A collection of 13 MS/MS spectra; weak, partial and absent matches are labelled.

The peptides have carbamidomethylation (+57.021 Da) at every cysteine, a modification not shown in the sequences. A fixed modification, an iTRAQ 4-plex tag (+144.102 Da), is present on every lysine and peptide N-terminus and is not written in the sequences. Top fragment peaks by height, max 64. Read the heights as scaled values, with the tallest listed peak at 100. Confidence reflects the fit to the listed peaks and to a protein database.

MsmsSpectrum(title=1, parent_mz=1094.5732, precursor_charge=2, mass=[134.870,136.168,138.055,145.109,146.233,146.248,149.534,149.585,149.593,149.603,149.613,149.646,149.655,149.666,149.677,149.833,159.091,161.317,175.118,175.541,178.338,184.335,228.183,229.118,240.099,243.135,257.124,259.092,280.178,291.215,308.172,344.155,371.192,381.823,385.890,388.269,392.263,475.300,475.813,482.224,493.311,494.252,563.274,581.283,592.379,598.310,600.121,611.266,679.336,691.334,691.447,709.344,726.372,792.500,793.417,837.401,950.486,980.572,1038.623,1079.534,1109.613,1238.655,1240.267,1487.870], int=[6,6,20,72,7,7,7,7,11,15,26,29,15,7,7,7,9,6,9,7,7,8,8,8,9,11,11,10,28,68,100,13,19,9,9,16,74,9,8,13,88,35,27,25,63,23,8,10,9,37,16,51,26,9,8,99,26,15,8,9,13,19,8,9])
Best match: YWSQQIEESTTVVTTK
Est. probability: 0.99
Peak identities: cleaved tag = 145.109, imm W = 159.091, int IE = 243.135, int QQ = 257.124, int EE = 259.092, a(1) = 280.178, y(1) = 291.215, b(1) = 308.172, int SQQ = 344.155, int QIE = 371.192, y(2) = 392.263, y(3)-H2O = 475.300, y(3) = 493.311, b(2) = 494.252, b(3)-H2O = 563.274, b(3) = 581.283, y(4) = 592.379, b(4)-H2O = 691.334, y(5) = 691.447, b(4) = 709.344, y(6) = 792.500, b(5) = 837.401, b(6) = 950.486, y(8) = 980.572, b(7) = 1079.534, y(9) = 1109.613, y(10) = 1238.655

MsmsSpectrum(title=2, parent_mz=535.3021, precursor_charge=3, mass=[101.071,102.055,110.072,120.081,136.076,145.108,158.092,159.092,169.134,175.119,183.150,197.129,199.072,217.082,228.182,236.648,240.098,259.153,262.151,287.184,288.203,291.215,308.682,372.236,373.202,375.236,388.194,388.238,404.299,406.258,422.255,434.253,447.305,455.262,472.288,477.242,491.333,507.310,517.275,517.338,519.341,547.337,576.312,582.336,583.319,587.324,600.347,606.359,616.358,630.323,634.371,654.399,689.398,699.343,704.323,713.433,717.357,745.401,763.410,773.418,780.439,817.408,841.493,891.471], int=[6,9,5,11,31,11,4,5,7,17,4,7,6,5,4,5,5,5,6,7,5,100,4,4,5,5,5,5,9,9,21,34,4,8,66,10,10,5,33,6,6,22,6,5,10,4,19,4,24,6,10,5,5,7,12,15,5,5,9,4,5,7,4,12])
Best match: AAFLSEQLQPLSR
Est. probability: 0.99
Peak identities: imm Q = 101.071, imm E = 102.055, imm F = 120.081, cleaved tag = 145.108, y(1)-NH3 = 158.092, y(1) = 175.119, int SE-H2O = 199.072, int SE = 217.082, y(4)²⁺ = 236.648, y(2) = 262.151, b(2) = 287.184, y(3) = 375.236, a(3) = 406.258, b(3) = 434.253, y(4)-NH3 = 455.262, y(4) = 472.288, a(4) = 519.341, b(4) = 547.337, y(5)-H2O = 582.336, y(5)-NH3 = 583.319, y(5) = 600.347, b(5)-H2O = 616.358, b(5) = 634.371, y(6) = 713.433, b(6)-H2O = 745.401, b(6) = 763.410, y(7) = 841.493, b(7) = 891.471

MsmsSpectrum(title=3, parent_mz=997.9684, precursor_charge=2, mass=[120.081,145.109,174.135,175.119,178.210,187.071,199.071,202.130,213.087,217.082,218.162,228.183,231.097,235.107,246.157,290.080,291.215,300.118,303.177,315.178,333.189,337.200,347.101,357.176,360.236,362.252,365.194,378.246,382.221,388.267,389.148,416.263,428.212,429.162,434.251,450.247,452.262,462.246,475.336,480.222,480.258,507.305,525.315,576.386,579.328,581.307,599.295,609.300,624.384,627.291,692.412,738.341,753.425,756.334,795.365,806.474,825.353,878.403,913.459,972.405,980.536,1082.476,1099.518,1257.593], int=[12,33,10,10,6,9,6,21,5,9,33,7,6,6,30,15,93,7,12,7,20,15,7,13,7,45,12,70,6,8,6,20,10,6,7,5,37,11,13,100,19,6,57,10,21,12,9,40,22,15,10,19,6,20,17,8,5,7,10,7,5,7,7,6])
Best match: TSFEEGTGECEVFSK
Est. probability: 0.99
Peak identities: imm F = 120.081, cleaved tag = 145.109, int EG = 187.071, a(1) = 218.162, int SF = 235.107, b(1) = 246.157, int EC = 290.080, y(1) = 291.215, b(2)-H2O = 315.178, b(2) = 333.189, int GEC = 347.101, y(2)-H2O = 360.236, y(2) = 378.246, int CEV = 389.148, a(3) = 452.262, b(3)-H2O = 462.246, b(3) = 480.258, y(3)-H2O = 507.305, y(3) = 525.315, a(4) = 581.307, b(4) = 609.300, y(4) = 624.384, b(5) = 738.341, y(5) = 753.425, b(6) = 795.365, b(7)-H2O = 878.403, y(6) = 913.459, b(9) = 1082.476, y(8) = 1099.518, y(10) = 1257.593

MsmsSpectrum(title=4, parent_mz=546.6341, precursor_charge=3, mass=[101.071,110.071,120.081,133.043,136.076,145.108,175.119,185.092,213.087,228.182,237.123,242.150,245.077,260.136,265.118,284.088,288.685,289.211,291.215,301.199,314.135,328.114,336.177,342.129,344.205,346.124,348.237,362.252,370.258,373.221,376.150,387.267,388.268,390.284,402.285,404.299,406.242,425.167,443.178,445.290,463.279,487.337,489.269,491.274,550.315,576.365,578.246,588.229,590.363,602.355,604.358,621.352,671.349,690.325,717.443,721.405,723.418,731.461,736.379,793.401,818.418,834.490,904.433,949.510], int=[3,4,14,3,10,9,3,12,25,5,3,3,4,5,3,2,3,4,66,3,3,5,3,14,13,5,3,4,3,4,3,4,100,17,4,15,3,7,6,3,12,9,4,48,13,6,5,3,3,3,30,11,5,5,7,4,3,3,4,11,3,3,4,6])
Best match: AQFILQGDACVK
Est. probability: 0.99
Peak identities: imm Q = 101.071, imm F = 120.081, imm C(cam) = 133.043, cleaved tag = 145.108, int LQ = 242.150, y(1) = 291.215, b(2) = 344.205, y(2) = 390.284, a(3) = 463.279, b(3) = 491.274, y(3) = 550.315, a(4) = 576.365, b(4) = 604.358, y(4) = 621.352, b(5) = 717.443, y(5) = 736.379, y(6) = 793.401, y(7)-NH3 = 904.433

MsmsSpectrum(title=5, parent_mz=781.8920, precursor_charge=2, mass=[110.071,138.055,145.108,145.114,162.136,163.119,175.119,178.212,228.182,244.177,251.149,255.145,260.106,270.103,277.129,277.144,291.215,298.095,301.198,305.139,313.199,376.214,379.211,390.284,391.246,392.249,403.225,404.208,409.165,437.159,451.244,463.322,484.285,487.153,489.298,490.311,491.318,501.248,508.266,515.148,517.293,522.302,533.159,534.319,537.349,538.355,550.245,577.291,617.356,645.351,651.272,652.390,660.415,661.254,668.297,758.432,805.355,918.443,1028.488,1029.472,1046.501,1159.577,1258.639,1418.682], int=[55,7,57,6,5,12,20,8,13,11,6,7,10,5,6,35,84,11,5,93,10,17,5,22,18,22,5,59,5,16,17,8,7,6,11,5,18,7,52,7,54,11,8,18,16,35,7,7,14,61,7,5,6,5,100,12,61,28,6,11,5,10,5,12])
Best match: CVLQIHCGCK
Est. probability: 0.99
Peak identities: imm H = 110.071, cleaved tag = 145.108, int IH = 251.149, int HC-CO = 270.103, a(1) = 277.144, y(1) = 291.215, int HC = 298.095, b(1) = 305.139, a(2) = 376.214, int QIH = 379.211, b(2) = 404.208, y(2) = 451.244, a(3) = 489.298, y(3) = 508.266, int HCGC = 515.148, b(3) = 517.293, a(4) = 617.356, b(4) = 645.351, y(4)-NH3 = 651.272, y(4) = 668.297, b(5) = 758.432, y(5) = 805.355, y(6) = 918.443, y(7)-NH3 = 1029.472, y(7) = 1046.501, y(8) = 1159.577, y(9) = 1258.639

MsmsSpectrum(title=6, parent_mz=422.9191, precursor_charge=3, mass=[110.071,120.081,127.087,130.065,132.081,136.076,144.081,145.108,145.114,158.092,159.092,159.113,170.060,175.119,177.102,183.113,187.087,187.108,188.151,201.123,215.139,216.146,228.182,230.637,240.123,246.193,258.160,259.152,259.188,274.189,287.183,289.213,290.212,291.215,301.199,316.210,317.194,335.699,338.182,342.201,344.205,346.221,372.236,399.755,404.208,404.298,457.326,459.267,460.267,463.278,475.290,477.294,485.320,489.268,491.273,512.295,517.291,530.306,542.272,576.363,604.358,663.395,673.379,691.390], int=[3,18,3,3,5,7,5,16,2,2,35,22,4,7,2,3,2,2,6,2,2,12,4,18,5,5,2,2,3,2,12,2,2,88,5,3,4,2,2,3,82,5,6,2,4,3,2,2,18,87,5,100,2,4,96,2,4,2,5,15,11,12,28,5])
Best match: AAGFISVWK
Est. probability: 0.99
Peak identities: imm F = 120.081, cleaved tag = 145.108, imm W = 159.092, int SV-CO = 159.113, int IS-H2O = 183.113, int SV = 187.108, a(1) = 188.151, int IS = 201.123, b(1) = 216.146, y(2)-NH3²⁺ = 230.637, a(2) = 259.188, y(1)-NH3 = 274.189, b(2) = 287.183, y(1) = 291.215, a(3) = 316.210, b(3) = 344.205, y(2)-NH3 = 460.267, a(4) = 463.278, y(2) = 477.294, b(4) = 491.273, y(3) = 576.363, b(5) = 604.358, y(4) = 663.395, b(6)-H2O = 673.379, b(6) = 691.390

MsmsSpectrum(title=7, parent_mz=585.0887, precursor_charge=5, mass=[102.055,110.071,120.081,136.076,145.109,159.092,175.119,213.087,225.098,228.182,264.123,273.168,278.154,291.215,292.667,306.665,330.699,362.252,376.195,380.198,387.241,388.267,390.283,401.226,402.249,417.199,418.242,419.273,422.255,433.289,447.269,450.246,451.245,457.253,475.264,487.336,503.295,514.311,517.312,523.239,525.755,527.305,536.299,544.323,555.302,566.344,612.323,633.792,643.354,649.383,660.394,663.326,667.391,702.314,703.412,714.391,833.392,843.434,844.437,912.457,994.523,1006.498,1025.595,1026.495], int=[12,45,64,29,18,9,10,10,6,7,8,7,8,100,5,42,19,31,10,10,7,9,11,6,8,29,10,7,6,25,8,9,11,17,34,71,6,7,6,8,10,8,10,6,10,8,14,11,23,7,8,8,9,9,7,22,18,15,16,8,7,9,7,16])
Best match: TTAHYDPDTQEFILHSPDFEAAK
Est. probability: 0.90
Peak identities: imm E = 102.055, imm H = 110.071, imm F = 120.081, imm Y = 136.076, cleaved tag = 145.109, b(4)²⁺ = 278.154, y(1) = 291.215, y(2) = 362.252, b(6)²⁺ = 417.199, b(3) = 418.242, y(3) = 433.289, b(8)²⁺ = 523.239, a(4) = 527.305, y(4)-H2O = 544.323, b(4) = 555.302, b(11)²⁺ = 702.314, b(6) = 833.392

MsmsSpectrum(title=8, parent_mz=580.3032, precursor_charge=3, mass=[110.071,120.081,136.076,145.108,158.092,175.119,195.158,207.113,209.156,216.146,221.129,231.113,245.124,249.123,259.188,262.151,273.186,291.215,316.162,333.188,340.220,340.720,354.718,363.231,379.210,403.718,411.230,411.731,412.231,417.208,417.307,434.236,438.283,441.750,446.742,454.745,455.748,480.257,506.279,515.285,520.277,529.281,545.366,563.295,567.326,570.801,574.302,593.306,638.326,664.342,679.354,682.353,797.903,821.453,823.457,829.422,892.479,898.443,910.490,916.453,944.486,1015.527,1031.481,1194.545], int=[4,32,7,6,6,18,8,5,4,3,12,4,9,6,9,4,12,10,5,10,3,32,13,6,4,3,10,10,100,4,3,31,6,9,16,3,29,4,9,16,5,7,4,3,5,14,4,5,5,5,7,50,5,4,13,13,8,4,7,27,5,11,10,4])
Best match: KQYDSFTFTASR
Est. probability: 0.99
Peak identities: imm F = 120.081, imm Y = 136.076, cleaved tag = 145.108, y(1)-NH3 = 158.092, y(1) = 175.119, b(1)²⁺ = 209.156, int FT-CO = 221.129, int FT-H2O = 231.113, y(2)-NH3 = 245.124, int FT = 249.123, y(2) = 262.151, b(2)²⁺ = 273.186, y(3)-NH3 = 316.162, y(3) = 333.188, b(3)²⁺ = 354.718, b(4)-NH3²⁺ = 403.718, b(4)²⁺ = 412.231, y(4)-NH3 = 417.208, b(1) = 417.307, y(4) = 434.236, b(5)-H2O²⁺ = 446.742, b(5)²⁺ = 455.748, b(6)-H2O²⁺ = 520.277, b(6)²⁺ = 529.281, b(2) = 545.366, y(5)-H2O = 563.295, b(7)-H2O²⁺ = 570.801, precursor-H2O³⁺ = 574.302, y(6)-H2O = 664.342, y(6) = 682.353, b(4) = 823.457, y(7) = 829.422, b(5)-H2O = 892.479, y(8)-H2O = 898.443, b(5) = 910.490, y(8) = 916.453, y(9) = 1031.481, y(10) = 1194.545

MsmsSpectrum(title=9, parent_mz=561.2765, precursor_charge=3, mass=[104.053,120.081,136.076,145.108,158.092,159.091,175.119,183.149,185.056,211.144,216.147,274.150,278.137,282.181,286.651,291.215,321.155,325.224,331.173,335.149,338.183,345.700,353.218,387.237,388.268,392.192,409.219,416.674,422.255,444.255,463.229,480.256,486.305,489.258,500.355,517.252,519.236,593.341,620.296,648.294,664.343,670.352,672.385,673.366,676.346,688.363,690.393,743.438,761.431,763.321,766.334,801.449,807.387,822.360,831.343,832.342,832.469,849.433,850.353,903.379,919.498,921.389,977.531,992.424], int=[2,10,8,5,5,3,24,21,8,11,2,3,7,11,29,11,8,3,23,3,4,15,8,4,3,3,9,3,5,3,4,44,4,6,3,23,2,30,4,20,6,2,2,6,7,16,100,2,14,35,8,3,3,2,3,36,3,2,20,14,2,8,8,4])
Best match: ADWMDSAAPLAAYR
Est. probability: 0.99
Peak identities: imm M = 104.053, imm Y = 136.076, cleaved tag = 145.108, y(1)-NH3 = 158.092, imm W = 159.091, y(1) = 175.119, int PL-CO = 183.149, int PL = 211.144, b(1) = 216.147, int APL = 282.181, y(2)-NH3 = 321.155, b(2) = 331.173, y(2) = 338.183, y(6)²⁺ = 345.700, int AAPL = 353.218, y(3)-NH3 = 392.192, y(3) = 409.219, y(4)-NH3 = 463.229, y(4) = 480.256, a(3) = 489.258, b(3) = 517.252, y(5) = 593.341, a(4) = 620.296, b(4) = 648.294, y(6)-NH3 = 673.366, y(6) = 690.393, y(7) = 761.431, b(5) = 763.321, a(6) = 822.360, b(6)-H2O = 832.342, y(8) = 832.469, b(6) = 850.353, b(7)-H2O = 903.379, y(9) = 919.498, b(7) = 921.389, b(8) = 992.424

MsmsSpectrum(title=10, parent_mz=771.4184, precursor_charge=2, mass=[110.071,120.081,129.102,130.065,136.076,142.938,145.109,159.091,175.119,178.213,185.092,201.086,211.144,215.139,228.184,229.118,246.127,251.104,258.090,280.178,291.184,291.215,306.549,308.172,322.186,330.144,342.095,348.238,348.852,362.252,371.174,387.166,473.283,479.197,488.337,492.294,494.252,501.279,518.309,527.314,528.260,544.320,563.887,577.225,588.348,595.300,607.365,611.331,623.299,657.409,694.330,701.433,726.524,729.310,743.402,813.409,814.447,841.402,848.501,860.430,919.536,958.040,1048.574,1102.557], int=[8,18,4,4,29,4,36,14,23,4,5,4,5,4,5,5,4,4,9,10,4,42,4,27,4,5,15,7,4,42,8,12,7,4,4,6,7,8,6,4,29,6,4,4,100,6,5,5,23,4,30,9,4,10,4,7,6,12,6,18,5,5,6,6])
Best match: YWEAFLPEAK
Est. probability: 0.99
Peak identities: imm F = 120.081, imm Y = 136.076, cleaved tag = 145.109, imm W = 159.091, int EA = 201.086, int LP = 211.144, a(1) = 280.178, y(1) = 291.215, b(1) = 308.172, y(2) = 362.252, int WEA = 387.166, y(3)-H2O = 473.283, b(2) = 494.252, y(4) = 588.348, a(3) = 595.300, b(3) = 623.299, b(4) = 694.330, y(5) = 701.433, a(5) = 813.409, b(5) = 841.402, y(6) = 848.501, y(7) = 919.536, y(8) = 1048.574

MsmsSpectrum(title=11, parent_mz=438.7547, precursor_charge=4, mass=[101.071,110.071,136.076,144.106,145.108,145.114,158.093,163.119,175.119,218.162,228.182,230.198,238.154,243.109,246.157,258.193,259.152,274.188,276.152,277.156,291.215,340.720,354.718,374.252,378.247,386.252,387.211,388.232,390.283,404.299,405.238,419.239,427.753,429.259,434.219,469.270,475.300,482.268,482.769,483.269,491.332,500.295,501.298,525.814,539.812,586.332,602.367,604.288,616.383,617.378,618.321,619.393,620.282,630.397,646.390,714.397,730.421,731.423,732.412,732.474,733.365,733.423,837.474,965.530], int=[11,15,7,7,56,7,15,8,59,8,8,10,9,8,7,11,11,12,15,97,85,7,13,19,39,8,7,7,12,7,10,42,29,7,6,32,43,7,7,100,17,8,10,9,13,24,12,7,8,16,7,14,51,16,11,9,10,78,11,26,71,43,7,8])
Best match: YKQEQLAQPSK
Est. probability: 0.99
Peak identities: imm Q = 101.071, imm Y = 136.076, cleaved tag = 145.108, y(3)²⁺ = 238.154, y(1)-NH3 = 274.188, y(1) = 291.215, b(3)²⁺ = 354.718, y(2) = 378.247, b(4)²⁺ = 419.239, y(3) = 475.300, b(5)²⁺ = 483.269, b(6)²⁺ = 539.812, y(4)-NH3 = 586.332, b(4) = 837.474, b(5) = 965.530

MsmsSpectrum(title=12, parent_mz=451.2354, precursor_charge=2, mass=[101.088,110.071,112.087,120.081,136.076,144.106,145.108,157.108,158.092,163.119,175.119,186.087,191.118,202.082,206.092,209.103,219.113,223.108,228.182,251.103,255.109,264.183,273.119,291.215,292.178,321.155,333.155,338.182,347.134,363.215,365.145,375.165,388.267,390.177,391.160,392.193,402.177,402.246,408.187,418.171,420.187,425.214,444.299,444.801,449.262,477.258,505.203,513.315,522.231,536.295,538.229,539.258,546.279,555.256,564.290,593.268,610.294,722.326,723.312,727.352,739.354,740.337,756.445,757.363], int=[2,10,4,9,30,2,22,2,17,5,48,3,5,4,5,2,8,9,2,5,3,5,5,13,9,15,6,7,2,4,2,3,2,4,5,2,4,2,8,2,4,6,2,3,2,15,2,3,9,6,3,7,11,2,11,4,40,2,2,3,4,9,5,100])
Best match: FAGSGYR
Est. probability: 0.35
Next best: AFGSGYR, 0.15; AFGGSYR, 0.10
The order of two neighbouring residues is in doubt.
Peak identities, taking the likeliest candidate: imm R-NH3 = 112.087, imm F = 120.081, imm Y = 136.076, cleaved tag = 145.108, y(1)-H2O = 157.108, y(1)-NH3 = 158.092, y(1) = 175.119, int GSG = 202.082, a(1) = 264.183, int AGSG = 273.119, b(1) = 292.178, y(2)-NH3 = 321.155, y(2) = 338.182, b(2) = 363.215, int GSGY = 365.145, y(5)-NH3 = 522.231, a(5) = 536.295, y(5) = 539.258, b(5)-H2O = 546.279, b(5) = 564.290, y(6)-NH3 = 593.268, y(6) = 610.294, b(6) = 727.352

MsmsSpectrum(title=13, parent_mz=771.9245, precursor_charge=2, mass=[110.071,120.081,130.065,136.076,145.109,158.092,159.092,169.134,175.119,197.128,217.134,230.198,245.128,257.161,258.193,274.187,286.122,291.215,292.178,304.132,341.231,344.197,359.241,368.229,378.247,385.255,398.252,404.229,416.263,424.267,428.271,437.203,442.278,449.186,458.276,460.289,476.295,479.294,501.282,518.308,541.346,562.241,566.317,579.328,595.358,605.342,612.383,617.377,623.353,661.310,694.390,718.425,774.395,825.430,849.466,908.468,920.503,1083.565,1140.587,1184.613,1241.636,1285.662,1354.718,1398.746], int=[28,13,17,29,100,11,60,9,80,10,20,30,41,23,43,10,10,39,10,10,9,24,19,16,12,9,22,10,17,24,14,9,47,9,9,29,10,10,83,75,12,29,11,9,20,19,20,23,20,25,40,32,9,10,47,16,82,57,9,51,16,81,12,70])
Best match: LTTYAMTVPFVR
Est. probability: 0.99
Peak identities: imm F = 120.081, imm Y = 136.076, cleaved tag = 145.109, y(1)-NH3 = 158.092, int VP-CO = 169.134, y(1) = 175.119, int VP = 197.128, int PF-CO = 217.134, a(1) = 230.198, int PF = 245.128, y(2)-NH3 = 257.161, b(1) = 258.193, y(2) = 274.187, int AMT-H2O = 286.122, int AMT = 304.132, b(2)-H2O = 341.231, int VPF = 344.197, b(2) = 359.241, y(3)-NH3 = 404.229, int TTYA = 437.203, b(3)-H2O = 442.278, b(3) = 460.289, y(4)-NH3 = 501.282, y(4) = 518.308, a(4) = 595.358, b(4)-H2O = 605.342, y(5) = 617.377, b(4) = 623.353, b(5) = 694.390, y(6) = 718.425, b(6) = 825.430, y(7) = 849.466, b(7)-H2O = 908.468, y(8) = 920.503, y(9) = 1083.565, y(10) = 1184.613, y(11) = 1285.662

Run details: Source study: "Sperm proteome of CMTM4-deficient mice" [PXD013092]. Origin (species): Mus musculus. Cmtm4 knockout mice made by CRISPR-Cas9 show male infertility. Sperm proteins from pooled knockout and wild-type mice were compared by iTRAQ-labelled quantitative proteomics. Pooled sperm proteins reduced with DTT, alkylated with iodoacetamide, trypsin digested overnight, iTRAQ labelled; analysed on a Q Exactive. The protein sample was treated with trypsin for digestion. The instrument used was Q Exactive.